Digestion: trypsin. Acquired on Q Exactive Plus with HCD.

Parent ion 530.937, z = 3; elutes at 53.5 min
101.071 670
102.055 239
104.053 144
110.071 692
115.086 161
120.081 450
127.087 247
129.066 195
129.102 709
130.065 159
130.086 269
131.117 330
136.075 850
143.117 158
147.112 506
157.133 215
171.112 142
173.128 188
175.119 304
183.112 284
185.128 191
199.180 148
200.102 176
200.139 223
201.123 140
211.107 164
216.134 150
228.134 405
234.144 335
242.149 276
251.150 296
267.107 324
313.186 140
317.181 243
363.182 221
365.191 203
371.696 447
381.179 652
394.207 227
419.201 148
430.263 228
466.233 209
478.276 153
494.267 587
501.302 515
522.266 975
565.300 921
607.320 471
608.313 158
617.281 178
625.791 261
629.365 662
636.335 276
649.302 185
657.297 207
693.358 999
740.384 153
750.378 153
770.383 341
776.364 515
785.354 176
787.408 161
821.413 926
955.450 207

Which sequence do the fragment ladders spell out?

Since the precursor at m/z 530.937 has charge 3+, its neutral mass is 1589.789 Da.

y ions read from the C-terminal end; the starting point is water plus a proton (19.018):
y1 147.112: +128.094 = K
y2 234.144: +87.032 = S
y3 381.179: +147.035 = M(+15.99)
y4 494.267: +113.088 = L/I
y5 565.300: +71.033 = A
y6 636.335: +71.035 = A
y7 693.358: +57.023 = G
y8 821.413: +128.055 = Q
Last y ion to MH+: 769.38 = an unresolved gap

b ions read from the N-terminal end; the starting point is a proton (1.007):
b2 228.134: +227.127 = a gap that fits A + R, or L/I + N, or Q + V (order open)
b4 478.276: +250.142 = a gap that fits H + L/I (order open)
b5 607.320: +129.044 = E
b6 770.383: +163.063 = Y
b8 955.450: +185.067 = a gap that fits A + N, or G + Q (order open)

Putting the steps together: <gap 227.127><gap 250.142>EYQGAALM(+15.99)SK. This is not a full sequence. Any L could be I.

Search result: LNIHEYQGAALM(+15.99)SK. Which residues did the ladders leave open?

227.127 Da is LN, whose residues add up to 227.127.
250.142 Da is IH, whose residues add up to 250.143.
Peptide mass: 1589.787 Da (calculated).

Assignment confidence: confident
Labelled peaks: 101.071 = Imm-Q | 102.055 = Imm-E | 104.053 = Imm-M | 110.071 = Imm-H | 129.066 = GA internal | 129.102 = y1-H2O | 130.086 = y1-NH3 | 136.075 = Imm-Y | 147.112 = y1 | 157.133 = AL-CO internal | 185.128 = AL internal | 200.102 = GAA internal | 200.139 = a2 | 211.107 = b2-NH3 | 216.134 = y2-H2O | 228.134 = b2 | 234.144 = y2 | 251.150 = IH internal | 267.107 = HE internal | 313.186 = GAAL internal | 317.181 = y3-CH4SO | 365.191 = NIH internal | 381.179 = y3 | 430.263 = y4-CH4SO | 478.276 = b4 | 494.267 = y4 | 501.302 = y5-CH4SO | 565.300 = y5 | 607.320 = b5 | 617.281 = y11-NH3(2+) | 625.791 = y11(2+) | 636.335 = y6 | 693.358 = y7 | 770.383 = b6 | 821.413 = y8 | 955.450 = b8